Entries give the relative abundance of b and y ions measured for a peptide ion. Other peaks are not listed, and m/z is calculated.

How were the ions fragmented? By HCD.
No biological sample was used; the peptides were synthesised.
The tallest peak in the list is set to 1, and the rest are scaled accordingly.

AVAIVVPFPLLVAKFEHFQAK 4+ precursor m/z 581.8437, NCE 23
171.113 : 0.32 (b2), 242.150 : 0.22 (b3), 247.142 : 0.01 (y4++), 355.234 : 0.10 (b4), 454.302 : 0.07 (b5),
509.961 : 0.08 (y13+++), 553.293 : 0.01 (y9++), 553.371 : 0.04 (b6), 591.335 : 0.65 (y15+++), 602.827 : 0.02 (y10++),
624.357 : 0.33 (y16+++), 657.380 : 0.04 (y17+++), 659.369 : 0.04 (y11++), 695.075 : 0.05 (y18+++), 715.911 : 0.02 (y12++),
718.754 : 0.07 (y19+++), 764.438 : 0.18 (y13++), 837.972 : 0.03 (y14++), 886.498 : 1.00 (y15++), 936.033 : 0.20 (y16++),
985.567 : 0.20 (y17++)

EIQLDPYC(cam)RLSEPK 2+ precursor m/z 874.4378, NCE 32
147.113 : 0.07 (y1), 243.134 : 0.08 (b2), 244.166 : 0.60 (y2), 371.193 : 0.24 (b3), 373.208 : 0.01 (y3),
460.240 : 0.04 (y4), 484.277 : 0.03 (b4), 526.763 : 0.01 (y8++), 573.324 : 0.02 (y5), 575.290 : 0.34 (y9++),
599.304 : 0.04 (b5), 632.803 : 0.03 (y10++), 689.345 : 0.04 (y11++), 729.425 : 0.03 (y6), 753.375 : 0.13 (y12++),
809.917 : 0.03 (y13++), 889.456 : 0.04 (y7), 1052.519 : 0.04 (y8), 1149.572 : 1.00 (y9), 1175.551 : 0.02 (b9),
1264.599 : 0.22 (y10), 1288.635 : 0.02 (b10), 1375.667 : 0.04 (b11), 1377.683 : 0.12 (y11), 1504.710 : 0.24 (b12),
1505.742 : 0.13 (y12)

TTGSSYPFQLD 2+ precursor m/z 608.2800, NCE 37
134.045 : 0.54 (y1), 203.103 : 0.46 (b2), 247.129 : 1.00 (y2), 375.187 : 0.08 (y3), 434.188 : 0.08 (b5),
597.251 : 0.99 (b6), 619.309 : 0.11 (y5), 694.304 : 0.15 (b7)

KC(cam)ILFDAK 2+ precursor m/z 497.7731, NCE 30
147.113 : 0.57 (y1), 218.150 : 1.00 (y2), 289.133 : 0.22 (b2), 333.177 : 0.31 (y3), 389.202 : 0.01 (b6++),
402.217 : 0.15 (b3), 424.720 : 0.02 (b7++), 433.726 : 0.04 (y7++), 480.245 : 0.43 (y4), 515.301 : 0.17 (b4),
593.329 : 0.51 (y5), 662.369 : 0.12 (b5), 706.413 : 0.65 (y6), 777.396 : 0.45 (b6), 848.433 : 0.16 (b7),
866.444 : 0.98 (y7)

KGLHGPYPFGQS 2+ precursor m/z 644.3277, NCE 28
106.050 : 0.04 (y1), 234.108 : 0.15 (y2), 291.130 : 0.11 (y3), 299.208 : 0.06 (b3), 377.206 : 0.11 (b7++),
425.732 : 0.35 (b8++), 436.267 : 0.46 (b4), 438.198 : 0.06 (y4), 493.288 : 0.11 (b5), 499.266 : 0.30 (b9++),
527.777 : 0.25 (b10++), 535.251 : 0.68 (y5), 590.341 : 0.02 (b6), 591.806 : 0.89 (b11++), 698.314 : 0.02 (y6),
753.404 : 1.00 (b7), 795.367 : 0.04 (y7), 850.457 : 0.08 (b8), 852.389 : 0.14 (y8), 989.448 : 0.05 (y9),
997.525 : 0.49 (b9), 1054.547 : 0.39 (b10), 1159.553 : 0.05 (y11), 1182.605 : 0.03 (b11)

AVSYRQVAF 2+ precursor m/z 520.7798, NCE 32
166.086 : 0.75 (y1), 171.113 : 0.17 (b2), 237.123 : 0.12 (y2), 258.145 : 0.06 (b3), 336.192 : 0.07 (y3),
577.309 : 0.06 (b5), 705.368 : 0.23 (b6), 783.415 : 0.11 (y6), 804.436 : 0.16 (b7), 870.447 : 1.00 (y7),
875.473 : 0.18 (b8)

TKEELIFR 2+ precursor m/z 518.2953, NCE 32
175.119 : 0.16 (y1), 230.150 : 0.25 (b2), 322.187 : 0.07 (y2), 359.193 : 0.12 (b3), 435.271 : 0.10 (y3),
467.771 : 0.26 (y7++), 488.235 : 0.02 (b4), 548.355 : 0.13 (y4), 601.319 : 0.03 (b5), 677.398 : 0.30 (y5),
806.441 : 1.00 (y6), 934.536 : 0.02 (y7)

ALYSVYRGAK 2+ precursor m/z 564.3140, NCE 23
147.113 : 0.08 (y1), 185.128 : 0.23 (b2), 275.171 : 0.04 (y3), 347.206 : 0.01 (y6++), 348.192 : 0.12 (b3),
390.722 : 0.04 (y7++), 431.272 : 0.03 (y4), 435.224 : 0.06 (b4), 472.253 : 1.00 (y8++), 528.795 : 0.18 (y9++),
534.292 : 0.02 (b5), 594.336 : 0.29 (y5), 693.404 : 0.14 (y6), 780.436 : 0.48 (y7), 853.457 : 0.03 (b7),
910.478 : 0.01 (b8), 943.500 : 0.46 (y8), 981.515 : 0.10 (b9)

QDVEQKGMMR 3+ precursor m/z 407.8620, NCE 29
175.119 : 0.15 (y1), 219.104 : 0.01 (y3++), 244.093 : 0.03 (b2), 306.159 : 0.14 (y2), 311.662 : 0.10 (y5++),
375.691 : 0.05 (y6++), 437.200 : 0.13 (y3), 440.212 : 0.10 (y7++), 489.747 : 0.09 (y8++), 494.221 : 1.00 (y4),
547.260 : 0.06 (y9++), 622.316 : 0.28 (y5), 750.375 : 0.10 (y6), 879.418 : 0.06 (y7)